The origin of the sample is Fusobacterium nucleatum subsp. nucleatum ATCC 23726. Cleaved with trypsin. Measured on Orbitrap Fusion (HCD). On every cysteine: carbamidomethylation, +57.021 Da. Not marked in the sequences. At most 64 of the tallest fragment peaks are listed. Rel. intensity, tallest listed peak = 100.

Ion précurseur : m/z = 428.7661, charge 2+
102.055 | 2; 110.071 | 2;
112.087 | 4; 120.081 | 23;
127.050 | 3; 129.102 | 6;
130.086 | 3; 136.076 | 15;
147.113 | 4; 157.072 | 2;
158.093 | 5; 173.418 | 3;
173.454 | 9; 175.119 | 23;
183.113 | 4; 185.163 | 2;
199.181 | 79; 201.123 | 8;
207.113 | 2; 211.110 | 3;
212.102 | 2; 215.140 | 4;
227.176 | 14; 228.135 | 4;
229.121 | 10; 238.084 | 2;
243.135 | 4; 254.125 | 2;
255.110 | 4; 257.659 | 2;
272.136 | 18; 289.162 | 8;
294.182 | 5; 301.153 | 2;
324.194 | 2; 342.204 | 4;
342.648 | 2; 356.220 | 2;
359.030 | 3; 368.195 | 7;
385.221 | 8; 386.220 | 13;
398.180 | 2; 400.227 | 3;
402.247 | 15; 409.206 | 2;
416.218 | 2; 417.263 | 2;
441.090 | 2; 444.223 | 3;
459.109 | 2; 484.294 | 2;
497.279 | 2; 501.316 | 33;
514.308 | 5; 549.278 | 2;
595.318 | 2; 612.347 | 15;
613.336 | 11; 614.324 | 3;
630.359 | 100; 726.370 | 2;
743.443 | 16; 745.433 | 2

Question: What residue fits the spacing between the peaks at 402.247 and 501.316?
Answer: Delta = 99.069; match: valine (V) (residue mass 99.068).

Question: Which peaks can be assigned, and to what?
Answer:
175.119	y1 +R
289.162	y2 +N
402.247	y3 +L
501.316	y4 +V
630.359	y5 +E
743.443	y6 +I
227.176	b2 +LI
356.220	b3 +E
158.093	y1-NH3
272.136	y2-NH3
385.221	y3-NH3
484.294	y4-NH3
612.347	y5-H2O
613.336	y5-NH3
199.181	a2
201.123	internal EV-CO
211.110	internal EV-H2O
215.140	internal IE-CO
228.135	internal LN
229.121	internal EV
243.135	internal IE
324.194	internal IEV-H2O
342.204	internal IEV
102.055	E immonium
112.087	R-NH3 immonium

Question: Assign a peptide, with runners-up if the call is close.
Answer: LIEVLNR
Reliability: 0.98

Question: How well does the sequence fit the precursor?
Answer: Compared with the calculated m/z (428.7662), the error amounts to -0.2 ppm.